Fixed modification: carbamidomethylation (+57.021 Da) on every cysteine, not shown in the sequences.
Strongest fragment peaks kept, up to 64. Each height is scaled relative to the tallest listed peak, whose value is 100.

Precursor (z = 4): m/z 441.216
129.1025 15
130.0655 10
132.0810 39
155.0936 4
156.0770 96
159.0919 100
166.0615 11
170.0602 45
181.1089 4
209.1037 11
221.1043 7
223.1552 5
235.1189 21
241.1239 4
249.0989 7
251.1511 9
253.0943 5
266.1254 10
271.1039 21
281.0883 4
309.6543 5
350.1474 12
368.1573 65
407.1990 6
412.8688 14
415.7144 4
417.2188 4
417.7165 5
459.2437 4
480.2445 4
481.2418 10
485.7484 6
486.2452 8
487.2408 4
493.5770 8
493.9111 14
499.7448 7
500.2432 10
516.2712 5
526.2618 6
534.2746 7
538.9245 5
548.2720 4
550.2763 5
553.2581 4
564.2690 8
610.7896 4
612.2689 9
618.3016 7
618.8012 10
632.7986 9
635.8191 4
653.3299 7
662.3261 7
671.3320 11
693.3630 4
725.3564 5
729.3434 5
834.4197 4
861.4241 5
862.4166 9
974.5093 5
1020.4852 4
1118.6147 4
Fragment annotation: 156.08 [y_1], 159.09 [immonium W], 181.11 [internal-HA-CO], 209.10 [internal-HA], 223.16 [internal-HL-CO], 235.12 [internal-PH], 241.12 [y_4++], 251.15 [internal-HL], 253.09 [y_2-H2O], 266.13 [internal-HQ], 271.10 [y_2], 309.65 [y_5++], 350.15 [y_3-H2O], 368.16 [y_3], 459.24 [internal-HAHL], 481.24 [y_4], 493.58 [y_12+++], 493.91 [y_12+++ iso1], 499.74 [b_8-H2O++], 516.27 [internal-LHHQ], 564.27 [b_9-NH3++], 618.30 [y_5], 632.80 [b_10-NH3++], 635.82 [y_10++], 662.33 [y_11-H2O++], 671.33 [y_11++], 693.36 [internal-PHAHLH], 861.42 [b_7-H2O], 1020.49 [y_8]
Best match: WPHAHLHHQHLPDH
Estimated confidence: very high
Lower-ranked matches: none
Mods: none
Cleavages seen: 9 of 13
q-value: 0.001
From protein: Ankyrin repeat domain-containing protein 17 isoform X1 (LOC113496677, A0A7E5VUF2)
Position in protein: 2492-2505
Measured neutral mass: 1760.835 Da
Peptide ends: one end was not made by the enzyme
Order not shown by the fragments: W1-P2, H5-L6, H7-Q9

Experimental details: The sample was sourced from Trichoplusia ni. Experimental condition: strain: High Five cells; material: purified recombinant human UBR4/KCMF1/CALM1 complex with copurified insect proteins; extract: HisTrap affinity and size-exclusion purification. The proteins underwent Asp-N digestion. Acquisition details: instrument Orbitrap Exploris 480, fragmentation HCD.